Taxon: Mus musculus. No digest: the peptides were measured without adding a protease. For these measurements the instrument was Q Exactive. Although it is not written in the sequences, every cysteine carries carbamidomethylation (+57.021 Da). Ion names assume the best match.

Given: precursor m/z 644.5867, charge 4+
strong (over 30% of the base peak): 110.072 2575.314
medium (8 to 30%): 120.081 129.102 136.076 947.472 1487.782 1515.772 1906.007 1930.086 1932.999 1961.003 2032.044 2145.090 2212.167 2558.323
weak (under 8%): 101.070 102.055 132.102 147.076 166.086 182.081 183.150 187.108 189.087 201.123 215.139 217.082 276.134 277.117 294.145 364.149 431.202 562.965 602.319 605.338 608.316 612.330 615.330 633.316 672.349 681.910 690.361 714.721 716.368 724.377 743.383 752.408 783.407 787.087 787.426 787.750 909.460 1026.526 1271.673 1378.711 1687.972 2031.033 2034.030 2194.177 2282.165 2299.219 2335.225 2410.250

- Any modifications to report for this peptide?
  Modifications to report: none.

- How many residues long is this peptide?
  Residues: 22.

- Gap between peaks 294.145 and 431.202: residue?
  For a gap of 137.057, the match is histidine (H), with residue mass 137.059.

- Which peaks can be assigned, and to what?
  101.070 [Q immonium], 110.072 [H immonium], 120.081 [F immonium], 136.076 [Y immonium], 166.086 [y1], 189.087 [a2], 217.082 [b2], 276.134 [y2-H2O], 277.117 [y2-NH3], 294.145 [y2], 364.149 [b3], 431.202 [y3], 615.330 [y5], 633.316 [b11 2+], 743.383 [y6], 787.087 [y20 3+], 787.426 [y20 3+ isotope], 947.472 [y8], 1378.711 [b12], 1487.782 [a13], 1515.772 [b13], 1932.999 [a17], 1961.003 [b17], 2032.044 [b18], 2194.177 [y19-H2O], 2212.167 [y19], 2282.165 [b20], 2410.250 [b21], 2575.314 [precursor]

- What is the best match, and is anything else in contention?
  - TDFAKYSRPAQLHIGFQALHQF, probability 0.99

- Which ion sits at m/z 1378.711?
  Peak m/z 1378.711 -> b12: the first 12 residues (TDFAKYSRPAQL), charge 1+.